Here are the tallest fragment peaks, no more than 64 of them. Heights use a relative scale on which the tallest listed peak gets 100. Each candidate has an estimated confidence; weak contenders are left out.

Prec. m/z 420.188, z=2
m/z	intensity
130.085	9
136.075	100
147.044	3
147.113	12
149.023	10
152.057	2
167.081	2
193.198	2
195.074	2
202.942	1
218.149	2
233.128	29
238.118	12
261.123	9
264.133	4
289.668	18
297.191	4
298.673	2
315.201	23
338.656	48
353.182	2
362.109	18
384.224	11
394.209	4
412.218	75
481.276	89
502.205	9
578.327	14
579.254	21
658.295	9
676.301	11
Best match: YPPS(ph)PAK [99%]
Calculated monoisotopic mass: 838.3626 Da; Backbone bonds with an ion: 5 of 6; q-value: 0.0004; From protein: Aldehyde dehydrogenase, dimeric NADP-preferring (ALDH3A1, P30838); Position in protein: 443-449; Taxon: Homo sapiens; Precursor neutral mass: 838.361 Da; Order taken from the database: P3-S4
Explained peaks:
130.09,y1-NH3
136.08,Imm-Y
147.11,y1
218.15,y2
233.13,a2
261.12,b2
289.67,y6-H3PO4(2+)
297.19,y3-H2O
315.20,y3
338.66,y6(2+)
362.11,int(PPS(ph))
384.22,y4-H3PO4
481.28,y5-H3PO4
578.33,y6-H3PO4
579.25,y5
658.30,y6-H2O
676.30,y6

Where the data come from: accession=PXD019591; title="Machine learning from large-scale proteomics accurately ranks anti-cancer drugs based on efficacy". The sample originates from Homo sapiens. Experimental condition: material: cancer cell line. Proteolytic enzyme: trypsin. Recorded on Q Exactive Plus.